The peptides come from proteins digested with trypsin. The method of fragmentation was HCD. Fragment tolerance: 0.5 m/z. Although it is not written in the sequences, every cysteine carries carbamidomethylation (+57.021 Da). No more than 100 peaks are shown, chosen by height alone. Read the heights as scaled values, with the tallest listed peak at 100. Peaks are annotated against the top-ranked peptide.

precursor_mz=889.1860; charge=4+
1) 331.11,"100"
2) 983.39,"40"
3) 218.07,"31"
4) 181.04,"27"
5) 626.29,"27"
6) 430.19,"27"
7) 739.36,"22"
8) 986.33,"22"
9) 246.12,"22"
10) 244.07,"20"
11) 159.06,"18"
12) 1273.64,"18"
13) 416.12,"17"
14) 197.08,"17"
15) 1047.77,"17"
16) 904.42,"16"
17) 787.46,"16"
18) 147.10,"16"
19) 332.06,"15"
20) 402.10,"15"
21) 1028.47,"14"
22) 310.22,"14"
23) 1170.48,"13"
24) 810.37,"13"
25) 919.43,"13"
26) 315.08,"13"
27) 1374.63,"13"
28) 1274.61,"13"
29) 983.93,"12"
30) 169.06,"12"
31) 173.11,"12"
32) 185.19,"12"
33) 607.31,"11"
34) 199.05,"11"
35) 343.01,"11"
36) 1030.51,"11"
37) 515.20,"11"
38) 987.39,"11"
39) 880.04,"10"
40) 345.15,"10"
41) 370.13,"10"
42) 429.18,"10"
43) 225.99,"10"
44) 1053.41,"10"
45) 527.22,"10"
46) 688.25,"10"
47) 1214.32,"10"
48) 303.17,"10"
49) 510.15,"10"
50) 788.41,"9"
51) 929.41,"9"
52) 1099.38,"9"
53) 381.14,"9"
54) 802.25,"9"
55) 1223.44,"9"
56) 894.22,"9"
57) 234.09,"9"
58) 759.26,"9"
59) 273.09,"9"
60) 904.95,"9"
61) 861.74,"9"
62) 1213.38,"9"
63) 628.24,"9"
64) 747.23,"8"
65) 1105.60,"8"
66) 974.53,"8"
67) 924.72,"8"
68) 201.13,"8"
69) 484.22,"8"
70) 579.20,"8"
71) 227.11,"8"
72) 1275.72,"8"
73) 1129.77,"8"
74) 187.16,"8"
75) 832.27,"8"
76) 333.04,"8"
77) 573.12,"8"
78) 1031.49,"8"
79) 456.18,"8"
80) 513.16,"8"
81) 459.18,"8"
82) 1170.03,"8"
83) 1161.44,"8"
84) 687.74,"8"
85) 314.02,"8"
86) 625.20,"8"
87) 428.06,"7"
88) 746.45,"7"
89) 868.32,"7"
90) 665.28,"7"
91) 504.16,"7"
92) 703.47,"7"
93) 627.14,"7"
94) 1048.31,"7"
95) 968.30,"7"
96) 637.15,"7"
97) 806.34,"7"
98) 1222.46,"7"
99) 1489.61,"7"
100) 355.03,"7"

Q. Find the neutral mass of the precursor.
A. Evaluating 4 × (m/z − 1.00728) gives 3552.715 Da.

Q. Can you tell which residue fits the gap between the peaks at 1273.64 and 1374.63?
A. Observed difference: 100.99. Matching residue: threonine (T). Residue mass: 101.05.

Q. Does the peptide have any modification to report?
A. No, none to report.

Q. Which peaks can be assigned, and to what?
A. [(147.10, "y1"), (173.11, "y3(2+)"), (218.07, "b2"), (246.12, "y2"), (303.17, "a3"), (331.11, "b3"), (345.15, "y3"), (416.12, "y4"), (430.19, "b4"), (515.20, "y5"), (527.22, "b5"), (626.29, "b6"), (627.14, "b6 13C"), (739.36, "b7"), (810.37, "b8"), (904.42, "y17(2+)"), (919.43, "y9"), (983.39, "y19(2+)"), (1048.31, "y20(2+)"), (1053.41, "b10"), (1170.03, "y22(2+)"), (1273.64, "y12"), (1274.61, "y12 13C"), (1374.63, "y13")]

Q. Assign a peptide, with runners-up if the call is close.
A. CGLVPVLAENYENEGTGCTDTPEKGYLAVAVVK, high, 99%

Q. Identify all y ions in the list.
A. y1, y2, y3, y4, y5, y9, y12, y13, y17, y19, y20 and y22.

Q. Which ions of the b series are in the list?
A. b2, b3, b4, b5, b6, b7, b8 and b10.

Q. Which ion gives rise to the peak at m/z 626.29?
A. The ion at m/z 626.29 is b6, corresponding to the first 6 residues (CGLVPV), charge 1+.

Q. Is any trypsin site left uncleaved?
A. 1, namely after K24.